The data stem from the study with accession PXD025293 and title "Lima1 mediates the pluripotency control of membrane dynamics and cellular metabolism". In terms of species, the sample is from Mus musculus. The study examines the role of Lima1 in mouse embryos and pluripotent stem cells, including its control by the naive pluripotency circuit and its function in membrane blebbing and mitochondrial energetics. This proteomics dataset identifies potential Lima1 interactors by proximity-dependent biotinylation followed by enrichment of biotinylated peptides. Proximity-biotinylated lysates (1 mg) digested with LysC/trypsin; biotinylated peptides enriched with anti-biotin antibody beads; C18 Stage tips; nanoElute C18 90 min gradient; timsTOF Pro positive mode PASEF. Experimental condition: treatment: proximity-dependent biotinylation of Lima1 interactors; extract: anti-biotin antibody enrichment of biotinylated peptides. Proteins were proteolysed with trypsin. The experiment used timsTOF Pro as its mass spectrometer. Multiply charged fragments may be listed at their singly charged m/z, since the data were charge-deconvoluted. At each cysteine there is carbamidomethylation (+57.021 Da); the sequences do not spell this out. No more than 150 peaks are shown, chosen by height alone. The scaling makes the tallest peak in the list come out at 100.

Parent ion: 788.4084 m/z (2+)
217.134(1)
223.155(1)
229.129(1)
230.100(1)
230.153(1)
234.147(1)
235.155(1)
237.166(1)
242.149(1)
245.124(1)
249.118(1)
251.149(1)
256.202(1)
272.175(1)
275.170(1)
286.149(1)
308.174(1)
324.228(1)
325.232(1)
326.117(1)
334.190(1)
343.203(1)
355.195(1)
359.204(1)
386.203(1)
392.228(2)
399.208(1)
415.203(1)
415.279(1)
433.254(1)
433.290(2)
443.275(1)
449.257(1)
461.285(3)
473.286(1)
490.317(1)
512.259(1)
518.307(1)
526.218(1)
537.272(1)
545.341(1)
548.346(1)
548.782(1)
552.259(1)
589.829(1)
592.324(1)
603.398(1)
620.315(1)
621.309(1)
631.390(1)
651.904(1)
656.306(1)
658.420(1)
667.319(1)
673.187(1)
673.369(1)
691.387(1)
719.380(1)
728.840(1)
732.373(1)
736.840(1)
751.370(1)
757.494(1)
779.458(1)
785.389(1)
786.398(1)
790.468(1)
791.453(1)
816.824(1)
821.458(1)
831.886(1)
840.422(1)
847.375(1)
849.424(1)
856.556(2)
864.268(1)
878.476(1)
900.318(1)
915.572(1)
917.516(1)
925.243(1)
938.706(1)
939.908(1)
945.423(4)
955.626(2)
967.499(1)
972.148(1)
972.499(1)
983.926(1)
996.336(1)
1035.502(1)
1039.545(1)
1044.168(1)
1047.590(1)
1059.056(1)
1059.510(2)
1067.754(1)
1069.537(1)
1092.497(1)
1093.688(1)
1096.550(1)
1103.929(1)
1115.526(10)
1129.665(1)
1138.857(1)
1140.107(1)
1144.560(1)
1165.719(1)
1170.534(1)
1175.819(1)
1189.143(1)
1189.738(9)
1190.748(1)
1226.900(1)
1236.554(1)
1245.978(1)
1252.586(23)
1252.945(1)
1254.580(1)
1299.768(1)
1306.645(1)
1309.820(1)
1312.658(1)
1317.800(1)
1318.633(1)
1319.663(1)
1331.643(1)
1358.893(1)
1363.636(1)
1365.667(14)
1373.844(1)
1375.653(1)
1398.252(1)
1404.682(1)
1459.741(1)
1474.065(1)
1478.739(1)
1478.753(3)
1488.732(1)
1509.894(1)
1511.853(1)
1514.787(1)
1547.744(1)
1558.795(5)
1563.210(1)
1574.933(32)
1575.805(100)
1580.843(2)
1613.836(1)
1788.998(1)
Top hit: PILHGLCTFGFSAR
Conf.: high
Modifications: only the fixed ones; Chemical formula: C72H110N20O18S; Intensity explained: 61%; Bonds covered: 9 of 13; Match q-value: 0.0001; Protein match: Peroxisomal multifunctional enzyme type 2 (Hsd17b4, P51660); Organism: Mus musculus; Observed mass: 1574.802 Da
Annotation:
mz,ion
537.272,y5
785.389,y7 +TF
945.423,y8 +C
1115.526,y10 +GL
1252.586,y11 +H
1365.667,y12 +L
1478.753,y13 +I
324.228,b3 +PIL
461.285,b4 +H
518.307,b5 +G
631.390,b6 +L
1096.550,b10
548.782,b10(2+)
229.129,y2-NH3
667.319,y6-NH3
443.275,b4-H2O
1312.658,b12-H2O
433.290,a4
603.398,a6
1575.805,prec